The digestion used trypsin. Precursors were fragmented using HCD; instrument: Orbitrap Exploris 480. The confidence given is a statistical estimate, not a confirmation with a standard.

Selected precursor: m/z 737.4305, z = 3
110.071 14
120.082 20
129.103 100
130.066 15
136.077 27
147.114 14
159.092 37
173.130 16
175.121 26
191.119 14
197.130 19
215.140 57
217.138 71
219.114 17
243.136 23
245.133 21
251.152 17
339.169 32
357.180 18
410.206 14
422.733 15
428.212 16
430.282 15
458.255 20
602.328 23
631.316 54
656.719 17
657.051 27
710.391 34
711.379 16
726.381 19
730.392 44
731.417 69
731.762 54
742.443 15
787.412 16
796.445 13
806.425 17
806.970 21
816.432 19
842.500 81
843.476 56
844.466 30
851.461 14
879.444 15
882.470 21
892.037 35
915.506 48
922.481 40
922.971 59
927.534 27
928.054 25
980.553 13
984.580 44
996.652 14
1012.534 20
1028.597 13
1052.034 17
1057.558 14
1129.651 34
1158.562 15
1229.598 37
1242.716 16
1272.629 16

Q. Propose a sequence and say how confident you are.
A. ELNAVAEKLITLGKQGDLAAR
Estimated probability: 0.99

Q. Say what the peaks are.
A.
175.121	y1
430.282	y4
602.328	y6
730.392	y7
915.506	y9
458.255	y9++
1028.597	y10
1129.651	y11
1242.716	y12
742.443	y14++
806.970	y15++
842.500	y16++
892.037	y17++
927.534	y18++
984.580	y19++
656.719	y19+++
243.136	b2
357.180	b3
428.212	b4
339.169	b3-H2O
410.206	b4-H2O
796.445	b15-NH3++
882.470	b17-NH3++
215.140	a2
731.417	precursor-H2O+++
731.762	precursor-NH3+++
657.051	y19+++ isotope